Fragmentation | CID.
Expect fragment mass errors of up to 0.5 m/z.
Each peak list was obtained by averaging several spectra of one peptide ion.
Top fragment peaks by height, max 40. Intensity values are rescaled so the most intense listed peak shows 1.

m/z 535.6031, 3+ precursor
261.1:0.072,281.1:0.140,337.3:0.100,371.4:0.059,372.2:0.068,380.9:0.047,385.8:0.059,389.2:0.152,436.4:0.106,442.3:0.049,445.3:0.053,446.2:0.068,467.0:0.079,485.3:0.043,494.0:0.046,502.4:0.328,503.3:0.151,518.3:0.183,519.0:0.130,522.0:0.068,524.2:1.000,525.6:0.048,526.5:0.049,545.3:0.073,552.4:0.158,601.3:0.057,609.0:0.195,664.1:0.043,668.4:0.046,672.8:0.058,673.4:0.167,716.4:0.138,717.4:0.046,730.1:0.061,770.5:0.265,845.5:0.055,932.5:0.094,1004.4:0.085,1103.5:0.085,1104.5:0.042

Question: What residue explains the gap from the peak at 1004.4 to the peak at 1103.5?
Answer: The spacing of 99.1 matches valine (V), whose residue mass is 99.1.

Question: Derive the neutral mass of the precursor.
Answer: It comes to 1603.787 Da, via (m/z − 1.00728) × 3.

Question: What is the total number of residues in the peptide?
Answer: 14 residues long.

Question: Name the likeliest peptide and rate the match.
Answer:
1) LM(ox)GQVQSEDVLQNK [high]

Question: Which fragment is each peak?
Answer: 337.3 -> b(6)++, 380.9 -> b(7)++, 389.2 -> y(3), 436.4 -> b(8)-H2O++, 445.3 -> b(8)++, 446.2 -> b(4), 467.0 -> y(8)++, 485.3 -> y(4)-NH3, 502.4 -> y(4), 545.3 -> b(5), 552.4 -> b(10)++, 601.3 -> y(5), 609.0 -> b(11)++, 716.4 -> y(6), 717.4 -> y(6) isotope, 845.5 -> y(7), 932.5 -> y(8), 1004.4 -> b(9), 1103.5 -> b(10), 1104.5 -> b(10) isotope